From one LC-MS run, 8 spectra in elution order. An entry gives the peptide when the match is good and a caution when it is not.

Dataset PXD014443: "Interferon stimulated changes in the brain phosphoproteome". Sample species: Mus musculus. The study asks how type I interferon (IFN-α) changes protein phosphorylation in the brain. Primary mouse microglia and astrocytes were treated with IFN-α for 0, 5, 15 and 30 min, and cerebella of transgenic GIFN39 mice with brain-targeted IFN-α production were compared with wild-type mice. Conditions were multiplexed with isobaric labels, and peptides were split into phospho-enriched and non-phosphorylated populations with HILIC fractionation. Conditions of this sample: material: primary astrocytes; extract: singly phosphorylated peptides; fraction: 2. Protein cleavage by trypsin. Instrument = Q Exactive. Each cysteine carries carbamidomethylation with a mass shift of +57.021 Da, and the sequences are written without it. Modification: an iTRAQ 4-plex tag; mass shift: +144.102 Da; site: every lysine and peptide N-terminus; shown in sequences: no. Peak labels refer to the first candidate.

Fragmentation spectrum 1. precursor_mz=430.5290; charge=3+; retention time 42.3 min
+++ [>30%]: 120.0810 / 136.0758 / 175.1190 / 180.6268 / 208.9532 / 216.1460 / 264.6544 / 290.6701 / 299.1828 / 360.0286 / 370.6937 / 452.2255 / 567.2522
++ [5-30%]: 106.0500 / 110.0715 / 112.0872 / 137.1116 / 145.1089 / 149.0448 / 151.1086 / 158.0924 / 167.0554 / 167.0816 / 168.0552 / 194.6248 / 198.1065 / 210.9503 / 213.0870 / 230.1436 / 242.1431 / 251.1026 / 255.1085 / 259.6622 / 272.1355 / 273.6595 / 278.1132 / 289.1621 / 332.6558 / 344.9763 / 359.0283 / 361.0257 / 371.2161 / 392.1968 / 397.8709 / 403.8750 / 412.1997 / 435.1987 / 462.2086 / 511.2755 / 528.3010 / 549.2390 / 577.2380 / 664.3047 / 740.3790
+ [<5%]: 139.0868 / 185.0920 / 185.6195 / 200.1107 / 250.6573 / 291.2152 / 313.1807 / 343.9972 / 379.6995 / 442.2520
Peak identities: 175.1190 = y1, 289.1621 = y2, 452.2255 = y3, 567.2522 = y4, 664.3047 = y5, 332.6558 = y5 2+, 151.1086 = b1 2+, 194.6248 = b2 2+, 230.1436 = b3 2+, 158.0924 = y1-NH3, 272.1355 = y2-NH3, 435.1987 = y3-NH3, 549.2390 = y4-H2O, 371.2161 = b2-NH3, 185.6195 = b2-H2O 2+, 442.2520 = b3-NH3, 528.3010 = b4-H3PO4, 264.6544 = b4-H3PO4 2+, 313.1807 = b5-H3PO4 2+, 740.3790 = b6-H3PO4, 370.6937 = b6-H3PO4 2+, 397.8709 = p-H3PO4 3+, 185.0920 = internal PD-CO, 213.0870 = internal PD, 278.1132 = internal YN, 112.0872 = immonium R-NH3, 136.0758 = immonium Y, 145.1089 = intact tag
Match: RSAS[+79.9663]PDYNR 99%
Modifications: phosphorylation on S4 | Protein's organism: Mus musculus

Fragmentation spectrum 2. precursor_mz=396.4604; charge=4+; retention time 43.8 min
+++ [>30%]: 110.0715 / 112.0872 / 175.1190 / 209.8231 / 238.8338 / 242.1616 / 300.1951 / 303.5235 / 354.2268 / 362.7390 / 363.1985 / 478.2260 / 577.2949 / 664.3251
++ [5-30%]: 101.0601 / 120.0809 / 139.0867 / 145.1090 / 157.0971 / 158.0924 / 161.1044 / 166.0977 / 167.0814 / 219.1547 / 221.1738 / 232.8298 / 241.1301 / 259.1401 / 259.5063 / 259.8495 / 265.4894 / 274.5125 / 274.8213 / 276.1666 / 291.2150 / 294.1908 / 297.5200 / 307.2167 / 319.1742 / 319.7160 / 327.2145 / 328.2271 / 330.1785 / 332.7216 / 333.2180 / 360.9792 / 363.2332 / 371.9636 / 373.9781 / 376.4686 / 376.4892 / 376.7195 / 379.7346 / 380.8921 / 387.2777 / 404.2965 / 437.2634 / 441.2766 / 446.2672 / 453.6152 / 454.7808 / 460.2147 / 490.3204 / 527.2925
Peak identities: 175.1190 = y1, 276.1666 = y2, 363.1985 = y3, 478.2260 = y4, 577.2949 = y5, 664.3251 = y6, 328.2271 = b4 2+, 219.1547 = b4 3+, 274.8213 = b5 3+, 158.0924 = y1-NH3, 259.1401 = y2-NH3, 460.2147 = y4-H2O, 319.7160 = b4-NH3 2+, 362.7390 = b5-H3PO4 2+, 454.7808 = b7-H3PO4 2+, 371.9636 = p-H3PO4 4+, 112.0872 = immonium R-NH3, 145.1090 = intact tag
Match: VVRRS[+79.9663]PSVDSTR 98%
Modifications: phosphorylation on S5 | Protein's organism: Mus musculus

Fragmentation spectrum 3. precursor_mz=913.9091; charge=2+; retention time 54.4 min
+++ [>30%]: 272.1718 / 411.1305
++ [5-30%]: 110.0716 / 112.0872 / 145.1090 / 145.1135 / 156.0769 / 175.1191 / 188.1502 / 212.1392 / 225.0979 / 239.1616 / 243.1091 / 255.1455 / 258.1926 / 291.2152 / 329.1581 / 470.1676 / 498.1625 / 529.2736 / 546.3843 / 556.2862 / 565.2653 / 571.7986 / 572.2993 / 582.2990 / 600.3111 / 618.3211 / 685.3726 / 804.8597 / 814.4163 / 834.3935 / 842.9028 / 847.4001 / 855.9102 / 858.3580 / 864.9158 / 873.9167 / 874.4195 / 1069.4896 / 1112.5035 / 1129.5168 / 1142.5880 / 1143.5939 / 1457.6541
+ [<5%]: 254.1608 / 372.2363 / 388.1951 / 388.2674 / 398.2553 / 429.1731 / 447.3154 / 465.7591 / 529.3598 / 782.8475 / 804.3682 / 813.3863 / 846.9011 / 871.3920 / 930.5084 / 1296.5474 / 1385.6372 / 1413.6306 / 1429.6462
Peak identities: 175.1191 = y1, 272.1718 = y2, 529.2736 = y4, 685.3726 = y5, 814.4163 = y6, 1129.5168 = y9, 565.2653 = y9 2+, 258.1926 = b1, 254.1608 = y2-H2O, 255.1455 = y2-NH3, 1112.5035 = y9-NH3, 398.2553 = b3-H3PO4, 600.3111 = b5-H3PO4, 1457.6541 = b12-H3PO4, 864.9158 = p-H3PO4 2+, 112.0872 = immonium R-NH3, 145.1090 = intact tag
Match: LGT[+79.9663]SDGEEERQEPR 65%; LGTS[+79.9663]DGEEERQEPR 35%
The doubt is over which residue is modified.
Protein's organism: Mus musculus

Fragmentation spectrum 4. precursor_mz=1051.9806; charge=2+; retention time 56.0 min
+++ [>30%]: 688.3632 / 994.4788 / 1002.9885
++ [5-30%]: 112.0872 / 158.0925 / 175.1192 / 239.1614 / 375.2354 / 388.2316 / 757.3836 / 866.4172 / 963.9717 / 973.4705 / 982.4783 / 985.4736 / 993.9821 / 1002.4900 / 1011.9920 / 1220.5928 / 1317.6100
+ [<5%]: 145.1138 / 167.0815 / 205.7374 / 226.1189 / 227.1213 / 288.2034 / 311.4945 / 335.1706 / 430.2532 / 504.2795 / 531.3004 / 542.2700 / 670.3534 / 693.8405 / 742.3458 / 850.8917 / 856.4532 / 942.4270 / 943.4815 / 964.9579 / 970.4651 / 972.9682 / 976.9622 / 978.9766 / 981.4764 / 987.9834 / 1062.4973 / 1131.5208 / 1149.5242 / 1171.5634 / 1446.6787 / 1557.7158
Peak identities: 175.1192 = y1, 288.2034 = y2, 375.2354 = y3, 504.2795 = y4, 688.3632 = y6, 430.2532 = b2, 1062.4973 = b8, 1149.5242 = b9, 158.0925 = y1-NH3, 670.3534 = y6-H2O, 757.3836 = y7-H3PO4, 856.4532 = y8-H3PO4, 943.4815 = y9-H3PO4, 1171.5634 = y11-H3PO4, 1446.6787 = y14-H3PO4, 866.4172 = y16-H3PO4 2+, 542.2700 = b3-NH3, 1131.5208 = b9-H2O, 1317.6100 = b11-H3PO4, 531.3004 = a3, 1002.9885 = p-H3PO4 2+, 112.0872 = immonium R-NH3
Match: ERESSTNNSVS[+79.9663]PSESLR 99%
Modifications: phosphorylation on S11 | Protein's organism: Mus musculus

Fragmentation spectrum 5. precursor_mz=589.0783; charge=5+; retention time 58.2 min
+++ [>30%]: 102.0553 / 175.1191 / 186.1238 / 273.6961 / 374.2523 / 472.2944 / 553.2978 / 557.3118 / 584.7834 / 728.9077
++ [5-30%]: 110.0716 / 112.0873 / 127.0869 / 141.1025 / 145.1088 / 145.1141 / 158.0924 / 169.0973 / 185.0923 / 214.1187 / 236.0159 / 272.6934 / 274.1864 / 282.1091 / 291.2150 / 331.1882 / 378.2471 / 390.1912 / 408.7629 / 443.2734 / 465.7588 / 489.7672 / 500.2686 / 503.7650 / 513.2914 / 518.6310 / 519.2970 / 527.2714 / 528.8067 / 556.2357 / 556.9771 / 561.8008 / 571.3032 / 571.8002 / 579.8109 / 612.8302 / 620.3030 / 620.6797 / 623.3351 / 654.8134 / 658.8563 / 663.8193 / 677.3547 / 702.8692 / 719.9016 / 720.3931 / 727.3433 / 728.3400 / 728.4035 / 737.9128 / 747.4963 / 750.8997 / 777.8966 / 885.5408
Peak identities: 291.2150 = y1, 378.2471 = y2, 747.4963 = y4, 374.2523 = y4 2+, 331.1882 = b1, 527.2714 = b8 2+, 584.7834 = b9 2+, 390.1912 = b9 3+, 620.3030 = b10 2+, 663.8193 = b11 2+, 728.3400 = b12 2+, 274.1864 = y1-NH3, 408.7629 = y5-H3PO4 2+, 654.8134 = b11-H2O 2+, 102.0553 = immonium E, 110.0716 = immonium H, 112.0873 = immonium R-NH3, 145.1088 = intact tag
Match: WLHSGRGDDASEEGQNGSS[+79.9663]PKSK 85%
Modifications: phosphorylation on S19 | Protein's organism: Mus musculus

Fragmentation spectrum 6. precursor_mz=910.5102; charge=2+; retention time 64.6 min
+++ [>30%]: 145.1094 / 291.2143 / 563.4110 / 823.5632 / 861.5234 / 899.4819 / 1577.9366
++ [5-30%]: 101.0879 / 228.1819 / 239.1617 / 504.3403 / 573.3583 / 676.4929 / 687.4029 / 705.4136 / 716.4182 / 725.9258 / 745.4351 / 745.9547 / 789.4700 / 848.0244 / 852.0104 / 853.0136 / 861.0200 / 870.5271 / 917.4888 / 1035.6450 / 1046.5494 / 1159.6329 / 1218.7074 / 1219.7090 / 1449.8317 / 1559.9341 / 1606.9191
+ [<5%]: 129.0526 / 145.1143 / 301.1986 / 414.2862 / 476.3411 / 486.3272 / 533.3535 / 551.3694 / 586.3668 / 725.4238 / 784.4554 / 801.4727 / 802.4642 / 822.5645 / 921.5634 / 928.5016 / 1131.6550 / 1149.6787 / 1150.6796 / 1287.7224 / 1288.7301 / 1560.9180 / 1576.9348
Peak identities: 291.2143 = y1, 563.4110 = y2, 676.4929 = y3, 823.5632 = y4, 1035.6450 = y6, 1149.6787 = y7, 504.3403 = b2, 921.5634 = y5-NH3, 1218.7074 = y8-H3PO4, 745.9547 = y9-H3PO4 2+, 486.3272 = b2-H2O, 573.3583 = b3-H3PO4, 687.4029 = b4-H3PO4, 784.4554 = b5-H3PO4, 899.4819 = b6-H3PO4, 1046.5494 = b7-H3PO4, 1159.6329 = b8-H3PO4, 716.4182 = b9-H3PO4 2+, 476.3411 = a2, 861.5234 = p-H3PO4 2+, 533.3535 = internal FLK, 745.4351 = internal PDFLK, 145.1094 = intact tag, 1150.6796 = y7 isotope, 1219.7090 = y8-H3PO4 isotope
Match: SKS[+79.9663]NPDFLKK 99%
Modifications: phosphorylation on S3 | Protein's organism: Mus musculus

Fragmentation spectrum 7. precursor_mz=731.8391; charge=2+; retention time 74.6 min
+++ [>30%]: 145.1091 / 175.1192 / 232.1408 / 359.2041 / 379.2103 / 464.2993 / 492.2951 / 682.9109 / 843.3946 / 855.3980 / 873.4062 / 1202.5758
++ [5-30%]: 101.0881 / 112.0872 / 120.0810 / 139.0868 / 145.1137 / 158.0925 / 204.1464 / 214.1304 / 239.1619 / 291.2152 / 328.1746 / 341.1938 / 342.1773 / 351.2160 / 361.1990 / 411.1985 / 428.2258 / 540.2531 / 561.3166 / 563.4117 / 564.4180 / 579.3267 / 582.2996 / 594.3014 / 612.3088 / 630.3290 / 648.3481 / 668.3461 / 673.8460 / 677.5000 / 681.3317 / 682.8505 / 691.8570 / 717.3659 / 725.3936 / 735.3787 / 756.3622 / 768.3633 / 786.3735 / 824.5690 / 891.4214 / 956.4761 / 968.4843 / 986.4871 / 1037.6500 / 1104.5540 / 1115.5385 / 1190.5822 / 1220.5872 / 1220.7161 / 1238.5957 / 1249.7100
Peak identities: 175.1192 = y1, 359.2041 = y3, 232.1408 = b1, 379.2103 = b2, 492.2951 = b3, 579.3267 = b4, 158.0925 = y1-NH3, 341.1938 = y3-H2O, 342.1773 = y3-NH3, 428.2258 = y4-H3PO4, 612.3088 = y6-H3PO4, 786.3735 = y8-H3PO4, 873.4062 = y9-H3PO4, 986.4871 = y10-H3PO4, 361.1990 = b2-H2O, 561.3166 = b4-H2O, 648.3481 = b5-H2O, 735.3787 = b6-H2O, 1190.5822 = b11-H3PO4, 204.1464 = a1, 351.2160 = a2, 464.2993 = a3, 682.8505 = p-H3PO4 2+, 112.0872 = immonium R-NH3, 120.0810 = immonium F, 145.1091 = intact tag
Match: SFISSSPSS[+79.9663]PSR 55%; SFISSS[+79.9663]PSSPSR 25%; SFISS[+79.9663]SPSSPSR 15%
The doubt is over which residue is modified.
Protein's organism: Mus musculus

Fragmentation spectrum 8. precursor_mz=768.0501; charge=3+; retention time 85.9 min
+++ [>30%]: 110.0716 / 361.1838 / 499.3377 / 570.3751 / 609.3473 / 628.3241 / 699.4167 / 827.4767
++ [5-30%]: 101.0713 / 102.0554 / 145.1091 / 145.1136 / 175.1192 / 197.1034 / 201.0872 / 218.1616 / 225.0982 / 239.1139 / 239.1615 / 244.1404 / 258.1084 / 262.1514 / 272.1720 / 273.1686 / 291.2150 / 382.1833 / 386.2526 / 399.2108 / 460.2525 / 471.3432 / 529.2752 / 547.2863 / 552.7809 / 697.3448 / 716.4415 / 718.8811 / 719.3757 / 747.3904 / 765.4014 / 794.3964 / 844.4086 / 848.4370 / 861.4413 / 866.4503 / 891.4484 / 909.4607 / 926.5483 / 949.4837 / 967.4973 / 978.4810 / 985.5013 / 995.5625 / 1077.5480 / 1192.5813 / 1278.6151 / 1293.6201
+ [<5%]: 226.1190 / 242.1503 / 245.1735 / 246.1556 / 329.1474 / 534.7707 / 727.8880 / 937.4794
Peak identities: 175.1192 = y1, 262.1514 = y2, 399.2108 = y3, 609.3473 = y5, 273.1686 = b1, 386.2526 = b2, 499.3377 = b3, 570.3751 = b4, 699.4167 = b5, 827.4767 = b6, 926.5483 = b7, 244.1404 = y2-H2O, 382.1833 = y3-NH3, 765.4014 = y7-H3PO4, 866.4503 = y8-H3PO4, 967.4973 = y9-H3PO4, 552.7809 = y10-H3PO4 2+, 1278.6151 = y12-H3PO4, 995.5625 = b8-H2O, 245.1735 = a1, 471.3432 = a3, 197.1034 = internal SH-CO, 201.0872 = internal AE, 225.0982 = internal SH, 239.1139 = internal HT, 258.1084 = internal EQ, 329.1474 = internal AEQ, 101.0713 = immonium Q, 102.0554 = immonium E, 110.0716 = immonium H, 145.1091 = intact tag
Match: QLLAEQVSSHTTSS[+79.9663]PLHSR 90%; QLLAEQVSSHTTS[+79.9663]SPLHSR 5%
The doubt is over which residue is modified.
Modifications: phosphorylation on S14 | Protein's organism: Mus musculus